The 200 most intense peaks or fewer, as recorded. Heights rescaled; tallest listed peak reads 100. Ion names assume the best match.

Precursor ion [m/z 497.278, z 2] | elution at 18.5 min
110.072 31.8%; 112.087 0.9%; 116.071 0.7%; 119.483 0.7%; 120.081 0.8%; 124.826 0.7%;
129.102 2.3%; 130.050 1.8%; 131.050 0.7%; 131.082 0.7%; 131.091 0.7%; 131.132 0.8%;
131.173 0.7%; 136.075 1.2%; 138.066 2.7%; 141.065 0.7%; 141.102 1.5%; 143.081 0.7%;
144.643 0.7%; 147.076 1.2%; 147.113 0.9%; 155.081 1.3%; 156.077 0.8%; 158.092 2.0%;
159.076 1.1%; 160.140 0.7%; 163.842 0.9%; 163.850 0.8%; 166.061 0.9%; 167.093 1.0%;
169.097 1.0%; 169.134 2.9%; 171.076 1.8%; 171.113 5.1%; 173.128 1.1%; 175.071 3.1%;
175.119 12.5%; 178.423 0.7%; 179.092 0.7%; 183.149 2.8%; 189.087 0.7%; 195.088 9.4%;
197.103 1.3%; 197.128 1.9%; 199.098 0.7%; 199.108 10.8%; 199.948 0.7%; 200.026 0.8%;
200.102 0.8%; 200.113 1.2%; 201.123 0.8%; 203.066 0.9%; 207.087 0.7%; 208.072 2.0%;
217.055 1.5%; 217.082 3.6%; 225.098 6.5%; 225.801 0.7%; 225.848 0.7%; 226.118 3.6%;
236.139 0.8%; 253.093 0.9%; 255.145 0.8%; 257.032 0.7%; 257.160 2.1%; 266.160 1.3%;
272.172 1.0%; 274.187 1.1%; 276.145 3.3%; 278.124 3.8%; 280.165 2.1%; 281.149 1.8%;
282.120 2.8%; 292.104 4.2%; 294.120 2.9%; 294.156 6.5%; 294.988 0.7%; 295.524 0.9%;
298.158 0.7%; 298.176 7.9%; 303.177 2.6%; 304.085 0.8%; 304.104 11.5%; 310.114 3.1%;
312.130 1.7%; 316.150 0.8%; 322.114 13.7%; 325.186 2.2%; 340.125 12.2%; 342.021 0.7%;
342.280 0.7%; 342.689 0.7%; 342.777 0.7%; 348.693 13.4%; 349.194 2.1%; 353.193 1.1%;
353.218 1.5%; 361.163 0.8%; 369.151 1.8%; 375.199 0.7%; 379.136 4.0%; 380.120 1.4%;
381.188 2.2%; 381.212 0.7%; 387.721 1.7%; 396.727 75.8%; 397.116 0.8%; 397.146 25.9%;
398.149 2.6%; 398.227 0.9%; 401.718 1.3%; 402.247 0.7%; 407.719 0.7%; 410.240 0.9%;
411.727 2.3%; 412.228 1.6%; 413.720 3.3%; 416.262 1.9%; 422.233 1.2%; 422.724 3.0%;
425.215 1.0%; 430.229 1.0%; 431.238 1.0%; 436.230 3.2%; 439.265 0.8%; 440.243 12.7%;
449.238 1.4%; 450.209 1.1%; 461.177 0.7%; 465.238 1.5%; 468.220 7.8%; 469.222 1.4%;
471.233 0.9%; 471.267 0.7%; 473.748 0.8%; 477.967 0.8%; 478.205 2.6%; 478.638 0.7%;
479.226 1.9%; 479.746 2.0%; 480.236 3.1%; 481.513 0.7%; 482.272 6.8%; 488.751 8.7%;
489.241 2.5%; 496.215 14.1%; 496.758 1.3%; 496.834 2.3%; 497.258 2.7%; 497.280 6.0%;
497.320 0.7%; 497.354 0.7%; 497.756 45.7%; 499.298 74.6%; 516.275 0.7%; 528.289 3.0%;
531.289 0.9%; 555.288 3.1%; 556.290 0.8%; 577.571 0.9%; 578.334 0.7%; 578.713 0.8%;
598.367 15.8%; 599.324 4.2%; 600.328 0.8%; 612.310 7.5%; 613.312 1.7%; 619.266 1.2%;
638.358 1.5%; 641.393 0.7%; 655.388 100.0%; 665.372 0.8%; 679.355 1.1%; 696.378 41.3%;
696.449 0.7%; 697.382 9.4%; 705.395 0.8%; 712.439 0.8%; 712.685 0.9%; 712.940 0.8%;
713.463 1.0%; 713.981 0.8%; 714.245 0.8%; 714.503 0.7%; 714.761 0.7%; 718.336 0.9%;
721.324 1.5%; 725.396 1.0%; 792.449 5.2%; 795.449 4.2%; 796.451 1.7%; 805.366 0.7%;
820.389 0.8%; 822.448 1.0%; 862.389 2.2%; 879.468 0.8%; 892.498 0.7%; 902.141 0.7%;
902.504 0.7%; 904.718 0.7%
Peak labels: 175.119 y1 +R, 272.172 y2 +P, 471.267 y4 +QA, 528.289 y5 +G, 599.324 y6 +A, 696.378 y7 +P, 348.693 y7(2+), 795.449 y8 +V, 398.227 y8(2+), 892.498 y9 +P, 199.108 b2 +TP, 298.176 b3 +V, 158.092 y1-NH3, 255.145 y2-NH3, 679.355 y7-NH3, 280.165 b3-H2O, 171.113 a2, 497.280 parent(2+), 112.087 immonium R-NH3, 349.194 y7(2+)+i, 600.328 y6+i, 697.382 y7+i, 796.451 y8+i
Candidate: TPVPAGQAPR (0.99)
Modifications: none
Elemental formula: C43H72N14O13
Calculated monoisotopic mass: 992.5403 Da
Share of listed intensity explained: 16%
Species: Phaffia rhodozyma
Observed mass: 992.541 Da
Likely interfering peptide: DSHGVPQVR (2+), giving 203.066 b2, 274.187 y2, 340.125 b3, 397.146 b4, 402.247 y3, 496.215 b5, 499.298 y4, 598.367 y5, 655.388 y6, 721.324 b7, 792.449 y7, 820.389 b8

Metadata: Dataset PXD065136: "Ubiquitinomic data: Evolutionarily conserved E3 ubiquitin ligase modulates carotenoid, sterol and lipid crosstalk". The sample was obtained from Phaffia rhodozyma. The study asks how the E3 ubiquitin ligase PTR1 regulates carotenoid, sterol and lipid metabolism in the astaxanthin-producing yeast Xanthophyllomyces dendrorhous. Ubiquitinated peptides from wild-type strain CBS 6938 cells were compared with those from a PTR1-disrupted mutant. The sample: strain: CBS 6938; material: cells; time: 12 h culture; extract: K-ε-GG ubiquitin remnant peptide enrichment. Protease used: trypsin. Setup: Q Exactive HF-X, HCD.